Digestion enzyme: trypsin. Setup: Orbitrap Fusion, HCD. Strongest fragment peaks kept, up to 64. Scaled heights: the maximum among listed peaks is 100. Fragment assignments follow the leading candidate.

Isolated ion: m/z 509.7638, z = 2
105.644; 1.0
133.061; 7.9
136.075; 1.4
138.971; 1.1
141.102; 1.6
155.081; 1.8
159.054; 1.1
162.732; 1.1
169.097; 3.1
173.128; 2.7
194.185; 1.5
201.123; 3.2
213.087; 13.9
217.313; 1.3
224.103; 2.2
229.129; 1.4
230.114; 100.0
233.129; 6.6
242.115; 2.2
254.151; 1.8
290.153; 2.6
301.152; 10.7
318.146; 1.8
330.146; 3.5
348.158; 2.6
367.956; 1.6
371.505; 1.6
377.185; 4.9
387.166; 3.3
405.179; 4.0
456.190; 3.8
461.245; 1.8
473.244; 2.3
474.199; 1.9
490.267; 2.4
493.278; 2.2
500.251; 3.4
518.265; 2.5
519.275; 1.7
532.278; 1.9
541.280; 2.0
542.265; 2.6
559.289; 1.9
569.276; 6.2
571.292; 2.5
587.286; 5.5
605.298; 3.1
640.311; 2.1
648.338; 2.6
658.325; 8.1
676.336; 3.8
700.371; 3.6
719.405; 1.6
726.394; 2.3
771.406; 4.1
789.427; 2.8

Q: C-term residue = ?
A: Asparagine, i.e. N.

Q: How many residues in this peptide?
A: 10 residues in total.

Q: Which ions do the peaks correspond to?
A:
133.061 → y1
136.075 → Imm-Y
141.102 → internal AP-28
155.081 → internal GP
169.097 → internal AP
173.128 → a2
201.123 → b2
213.087 → y2-17
224.103 → internal SGP-18
230.114 → y2
242.115 → internal SGP
301.152 → y3
318.146 → internal GPY
330.146 → internal PYS-18
348.158 → internal PYS
405.179 → internal SGPY
490.267 → a5
500.251 → b5-18
518.265 → b5
532.278 → internal PYSLA
587.286 → b6-18
605.298 → b6
700.371 → b7-18
771.406 → b8-18
789.427 → b8

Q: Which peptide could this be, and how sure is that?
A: LSGPYSLAPN
Confidence in the match: confident, 99%

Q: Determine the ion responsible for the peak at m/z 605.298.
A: That peak, m/z 605.298, is b6: the first 6 residues (LSGPYS), charge 1+.